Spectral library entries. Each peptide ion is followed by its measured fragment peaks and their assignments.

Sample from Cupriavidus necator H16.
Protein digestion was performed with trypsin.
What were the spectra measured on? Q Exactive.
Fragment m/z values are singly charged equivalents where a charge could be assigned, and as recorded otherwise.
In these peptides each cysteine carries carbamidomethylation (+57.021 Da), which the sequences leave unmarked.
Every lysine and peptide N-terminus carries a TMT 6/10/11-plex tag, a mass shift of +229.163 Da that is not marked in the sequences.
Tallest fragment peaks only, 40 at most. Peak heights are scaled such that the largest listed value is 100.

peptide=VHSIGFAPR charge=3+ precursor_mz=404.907
(110.072,80) (imm(H)),
(112.088,8) (imm(R-NH3)),
(115.087,9),
(120.082,41) (imm(F)),
(140.083,10),
(158.093,18) (y1-NH3),
(173.129,26),
(173.150,12),
(175.120,31) (y1),
(177.103,24) (GF-CO internal),
(205.098,14) (GF internal),
(212.140,7),
(219.656,78),
(230.171,64) (whole tag),
(233.654,62) (b2++),
(255.146,68) (y2-NH3),
(272.173,20) (y2),
(301.245,34) (a1),
(326.184,14) (y3-NH3),
(329.240,78) (b1),
(343.210,15) (y3),
(376.277,24),
(438.304,10) (a2),
(466.299,47) (b2),
(489.360,7),
(490.279,15) (y4),
(507.327,17),
(525.337,32) (a3),
(535.322,36) (b3-H2O),
(547.300,100) (y5),
(553.332,54) (b3),
(620.411,45),
(638.422,9),
(660.384,14) (y6),
(723.438,7) (b5),
(747.415,8) (y7),
(807.517,31),
(893.476,17),
(1194.700,12),
(1211.724,14)
Confidence: 0.99